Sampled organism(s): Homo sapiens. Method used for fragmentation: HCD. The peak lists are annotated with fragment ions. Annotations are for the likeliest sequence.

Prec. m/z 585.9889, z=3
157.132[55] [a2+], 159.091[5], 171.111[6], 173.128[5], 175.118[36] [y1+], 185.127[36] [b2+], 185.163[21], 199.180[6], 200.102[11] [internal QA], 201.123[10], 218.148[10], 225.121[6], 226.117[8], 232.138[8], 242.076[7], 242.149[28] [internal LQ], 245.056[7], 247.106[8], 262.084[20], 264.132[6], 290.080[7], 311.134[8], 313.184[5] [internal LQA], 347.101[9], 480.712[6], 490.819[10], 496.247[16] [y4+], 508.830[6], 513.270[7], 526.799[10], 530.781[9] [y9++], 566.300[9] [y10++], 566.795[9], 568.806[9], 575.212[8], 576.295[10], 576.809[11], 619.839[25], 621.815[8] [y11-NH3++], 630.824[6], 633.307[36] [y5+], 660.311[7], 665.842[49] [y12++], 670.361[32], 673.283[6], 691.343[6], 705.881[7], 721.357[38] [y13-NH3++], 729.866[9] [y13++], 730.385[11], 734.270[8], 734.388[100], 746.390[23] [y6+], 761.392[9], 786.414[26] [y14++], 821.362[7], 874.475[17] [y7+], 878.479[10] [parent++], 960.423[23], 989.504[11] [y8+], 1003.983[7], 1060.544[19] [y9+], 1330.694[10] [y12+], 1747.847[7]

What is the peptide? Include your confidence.
AILQAQAADKIHSSFR - 99%

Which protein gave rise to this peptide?
Plasminogen activator inhibitor 2 (SERPINB2, P05120), residues 93 to 108.

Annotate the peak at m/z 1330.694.
m/z 1330.694: y12+, the last 12 residues (AQAADKIHSSFR), charge 1+.